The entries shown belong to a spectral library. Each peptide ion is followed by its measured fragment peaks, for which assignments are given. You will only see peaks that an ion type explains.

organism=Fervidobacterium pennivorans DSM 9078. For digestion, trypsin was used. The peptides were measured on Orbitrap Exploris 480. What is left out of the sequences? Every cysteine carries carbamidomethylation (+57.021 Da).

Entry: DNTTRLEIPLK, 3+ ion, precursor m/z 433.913
[
129.102|10000 = y(1)-H2O
130.086|3525 = y(1)-NH3
147.113|6099 = y(1)
179.128|629 = y(3)^2
202.083|734 = a(2)
212.067|462 = b(2)-H2O
213.050|516 = b(2)-NH3
230.077|1117 = b(2)
260.196|1243 = y(2)
357.250|3013 = y(3)
470.333|613 = y(4)
485.309|746 = y(8)^2
535.832|1214 = y(9)^2
584.341|598 = y(10)-NH3^2
813.372|670 = b(7)-NH3
]
Est. probability: 0.99